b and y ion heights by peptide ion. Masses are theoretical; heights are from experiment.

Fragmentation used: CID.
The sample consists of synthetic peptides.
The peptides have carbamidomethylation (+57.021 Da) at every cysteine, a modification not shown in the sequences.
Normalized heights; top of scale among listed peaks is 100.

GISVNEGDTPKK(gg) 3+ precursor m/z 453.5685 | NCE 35
171.113 9 b2
243.655 2 y3++
258.145 2 b3
294.179 2 y4++
357.213 1 b4
380.203 1 y6++
444.725 2 y7++
486.303 3 y3
501.746 19 y8++
551.280 11 y9++
587.351 3 y4
594.796 100 y10++
759.400 2 y6

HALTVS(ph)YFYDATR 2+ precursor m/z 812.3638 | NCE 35
276.167 18 y2
322.187 43 b3
345.155 5 b6++
347.204 54 y3
423.235 32 b4
426.686 13 b7++
462.231 45 y4
468.217 12 y7++
500.220 10 b8++
522.303 38 b5
551.716 14 y8++
581.752 16 b9++
601.250 10 y9++
625.294 49 y5
639.266 26 b10++
651.774 24 y10++
674.784 29 b11++
689.302 51 b6
708.316 41 y11++
725.308 100 b12++
743.834 47 y12++
772.362 73 y6
852.365 7 b7
935.426 85 y7
999.434 42 b8
1102.424 78 y8
1162.497 17 b9
1201.493 12 y9
1277.524 35 b10
1302.540 48 y10
1348.561 14 b11
1415.624 45 y11
1449.609 10 b12
1486.661 2 y12

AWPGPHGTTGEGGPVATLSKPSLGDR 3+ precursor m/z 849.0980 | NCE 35
572.820 22 y11++
644.336 89 y6
727.902 22 y15++
772.431 22 y7
820.934 11 y17++
859.463 44 y8
871.458 11 y18++
950.492 44 y20++
972.547 11 y9
1067.548 22 y22++
1073.595 33 y10
1096.059 33 y23++
1144.632 100 y11
1186.088 22 b25++

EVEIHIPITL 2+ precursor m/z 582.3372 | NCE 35
229.118 5 b2
233.150 83 y2
346.234 10 y3
347.218 4 y6++
358.161 5 b3
403.760 2 y7++
443.286 77 y4
466.266 4 b8++
468.282 6 y8++
471.245 4 b4
516.790 86 b9++
517.816 7 y9++
556.370 14 y5
608.304 4 b5
693.429 14 y6
721.388 37 b6
806.513 6 y7
818.441 5 b7
931.525 100 b8
935.556 24 y8
1032.572 16 b9

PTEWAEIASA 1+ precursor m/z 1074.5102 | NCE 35
328.150 2 b3
490.251 2 y5
514.230 5 b4
585.267 12 b5
714.309 44 b6
747.367 2 y7
827.393 81 b7
876.410 2 y8
898.430 100 b8
985.463 65 b9

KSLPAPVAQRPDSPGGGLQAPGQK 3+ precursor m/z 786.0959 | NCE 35
329.218 4 b3
429.246 13 y4
497.308 3 b5
500.283 2 y5
524.817 1 b10++
630.857 22 b12++
674.373 2 b13++
693.429 1 b7
732.881 1 y15++
764.466 3 b8
808.431 1 b17++
832.429 3 y17++
864.973 2 b18++
912.490 1 y10
929.003 4 b19++
930.490 30 y19++
964.521 19 b20++
966.008 9 y20++
1009.543 3 y11
1014.535 100 y21++
1041.558 1 b22++
1071.077 12 y22++
1096.575 20 y12
1105.587 8 b23++
1114.593 35 y23++
1308.654 2 y14

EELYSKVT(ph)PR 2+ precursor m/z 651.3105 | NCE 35
259.092 7 b2
272.172 100 y2
340.678 1 y5++
372.177 4 b3
375.687 6 b6++
384.194 3 y6++
425.221 4 b7++
453.186 11 y3
465.726 2 y7++
515.728 3 b8++
522.268 32 y8++
535.240 8 b4
552.254 12 y4
564.255 12 b9++
586.789 14 y9++
622.272 6 b5
680.349 6 y5
750.367 4 b6
767.381 19 y6
849.435 10 b7
930.444 14 y7
1030.449 8 b8
1043.529 3 y8
1127.502 19 b9

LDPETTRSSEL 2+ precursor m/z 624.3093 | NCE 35
229.118 1 b2
348.177 2 y3
435.209 2 y4
510.254 100 y9++
558.762 15 b10++
567.767 3 y10++
591.310 2 y5
692.357 2 y6
793.405 3 y7
813.410 3 b7
900.442 3 b8
922.448 1 y8
987.474 3 b9
1019.500 6 y9
1116.517 1 b10

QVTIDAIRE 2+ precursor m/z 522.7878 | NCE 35
228.134 13 b2
304.162 49 y2
329.182 3 b3
358.701 4 y6++
409.224 16 y7++
417.246 22 y3
442.266 4 b4
449.261 14 b8++
458.759 4 y8++
488.283 31 y4
557.293 3 b5
603.310 100 y5
628.330 1 b6
716.394 18 y6
741.414 2 b7
817.441 46 y7